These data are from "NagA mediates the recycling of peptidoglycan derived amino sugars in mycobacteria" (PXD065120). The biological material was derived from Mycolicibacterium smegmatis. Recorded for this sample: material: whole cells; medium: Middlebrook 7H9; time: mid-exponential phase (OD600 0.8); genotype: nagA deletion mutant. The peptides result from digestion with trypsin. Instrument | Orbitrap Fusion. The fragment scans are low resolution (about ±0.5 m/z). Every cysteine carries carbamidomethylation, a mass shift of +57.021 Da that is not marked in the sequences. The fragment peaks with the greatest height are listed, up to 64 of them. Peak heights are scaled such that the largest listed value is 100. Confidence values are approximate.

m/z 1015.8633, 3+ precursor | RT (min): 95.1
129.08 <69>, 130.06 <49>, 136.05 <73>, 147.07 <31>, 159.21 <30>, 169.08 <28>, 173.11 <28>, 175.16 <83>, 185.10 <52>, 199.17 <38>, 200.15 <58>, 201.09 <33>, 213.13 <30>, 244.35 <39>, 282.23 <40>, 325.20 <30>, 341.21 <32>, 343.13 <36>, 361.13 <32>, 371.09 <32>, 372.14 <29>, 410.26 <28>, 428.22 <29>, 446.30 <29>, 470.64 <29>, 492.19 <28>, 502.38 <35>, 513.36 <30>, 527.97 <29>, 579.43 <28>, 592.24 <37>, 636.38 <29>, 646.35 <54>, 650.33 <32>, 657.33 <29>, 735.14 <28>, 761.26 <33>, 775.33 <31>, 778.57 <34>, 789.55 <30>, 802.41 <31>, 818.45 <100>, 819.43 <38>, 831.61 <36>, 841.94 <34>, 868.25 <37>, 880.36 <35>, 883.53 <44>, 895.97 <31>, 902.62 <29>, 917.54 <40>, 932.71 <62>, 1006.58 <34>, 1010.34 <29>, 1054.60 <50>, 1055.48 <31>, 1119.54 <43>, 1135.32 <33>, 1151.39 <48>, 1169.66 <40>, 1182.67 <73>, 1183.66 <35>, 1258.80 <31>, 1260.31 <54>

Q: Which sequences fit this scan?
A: GATLLAHNYQLPAIQDVADHVGDSLALSR
Probability: 0.99

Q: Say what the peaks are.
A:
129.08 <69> b2, 130.06 <49> unknown, 136.05 <73> imm. Y, 147.07 <31> unknown, 159.21 <30> unknown, 169.08 <28> unknown, 173.11 <28> unknown, 175.16 <83> y1, 185.10 <52> unknown, 199.17 <38> unknown, 200.15 <58> unknown, 201.09 <33> unknown, 213.13 <30> b3-NH3, 244.35 <39> unknown, 282.23 <40> unknown, 325.20 <30> b4-H2O, 341.21 <32> unknown, 343.13 <36> unknown, 361.13 <32> unknown, 371.09 <32> unknown, 372.14 <29> unknown, 410.26 <28> unknown, 428.22 <29> unknown, 446.30 <29> y4, 470.64 <29> unknown, 492.19 <28> unknown, 502.38 <35> unknown, 513.36 <30> unknown, 527.97 <29> y10 2+, 579.43 <28> unknown, 592.24 <37> unknown, 636.38 <29> a7, 646.35 <54> y6, 650.33 <32> unknown, 657.33 <29> unknown, 735.14 <28> unknown, 761.26 <33> unknown, 775.33 <31> unknown, 778.57 <34> b8, 789.55 <30> unknown, 802.41 <31> unknown, 818.45 <100> y8, 819.43 <38> y8 M+1, 831.61 <36> unknown, 841.94 <34> unknown, 868.25 <37> unknown, 880.36 <35> unknown, 883.53 <44> unknown, 895.97 <31> unknown, 902.62 <29> unknown, 917.54 <40> y9, 932.71 <62> y18 2+, 1006.58 <34> unknown, 1010.34 <29> unknown, 1054.60 <50> y10, 1055.48 <31> y10 M+1, 1119.54 <43> unknown, 1135.32 <33> unknown, 1151.39 <48> unknown, 1169.66 <40> y11, 1182.67 <73> b11, 1183.66 <35> b11 M+1, 1258.80 <31> unknown, 1260.31 <54> y23 2+

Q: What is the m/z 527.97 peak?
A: The identity of the m/z 527.97 peak is y10 2+: the last 10 residues (HVGDSLALSR), charge 2+.

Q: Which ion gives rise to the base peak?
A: Identity of m/z 818.45: y8 - the last 8 residues (GDSLALSR), charge 1+.

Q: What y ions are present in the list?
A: y1, y4, y6, y8, y9, y10, y11, y18 and y23.

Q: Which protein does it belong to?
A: Quinolinate synthase (nadA, I7G8R1), residues 60 to 88.